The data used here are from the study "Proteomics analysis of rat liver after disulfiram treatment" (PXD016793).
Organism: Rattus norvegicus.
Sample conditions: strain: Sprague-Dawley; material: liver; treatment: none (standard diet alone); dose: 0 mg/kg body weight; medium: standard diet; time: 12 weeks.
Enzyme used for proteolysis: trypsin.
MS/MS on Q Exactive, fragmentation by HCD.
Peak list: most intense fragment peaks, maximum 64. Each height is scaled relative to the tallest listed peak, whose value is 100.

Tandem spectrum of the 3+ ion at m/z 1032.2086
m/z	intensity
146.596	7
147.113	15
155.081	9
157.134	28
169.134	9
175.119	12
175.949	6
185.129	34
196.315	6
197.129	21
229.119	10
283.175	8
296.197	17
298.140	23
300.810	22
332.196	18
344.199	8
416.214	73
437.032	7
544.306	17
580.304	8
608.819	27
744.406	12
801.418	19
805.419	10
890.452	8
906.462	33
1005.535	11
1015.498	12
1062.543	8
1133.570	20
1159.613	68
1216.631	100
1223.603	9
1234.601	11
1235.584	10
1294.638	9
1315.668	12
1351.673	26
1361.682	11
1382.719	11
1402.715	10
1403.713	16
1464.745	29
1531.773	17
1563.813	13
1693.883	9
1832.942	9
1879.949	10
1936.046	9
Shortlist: {"ALFPVVLGHEC(cam)AGIVESVGPGVTNFKPGDK": "high"}
PTMs: carbamidomethylation on C11
Chemical formula: C140H220N36O41S
Cleavages seen: 19 of 29
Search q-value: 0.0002
Source protein: All-trans-retinol dehydrogenase [NAD(+)] ADH4 (Adh4, Q64563)
Protein positions: 60-89
Measured neutral mass: 3093.604 Da
Order not fixed by the main ion series: A1-L2, P4-V6, L7-C11, N24-F25, P27-D29
Fragment annotation: 147.11 is y1; 416.21 is y4; 544.31 is y5; 805.42 is y7; 906.46 is y8; 1005.54 is y9; 1062.54 is y10; 1159.61 is y11; 580.30 is y11^2+; 1216.63 is y12; 608.82 is y12^2+; 1315.67 is y13; 1402.72 is y14; 1531.77 is y15; 1234.60 is y24^2+; 185.13 is b2; 332.20 is b3; 1223.60 is b11; 1294.64 is b12; 1351.67 is b13; 1464.75 is b14; 1563.81 is b15; 890.45 is b17^2+; 157.13 is a2; 155.08 is int GP; 169.13 is int PV-CO; 197.13 is int PV; 229.12 is int VE; 283.18 is int KPG; 296.20 is int PVV; 1403.71 is y14 isotope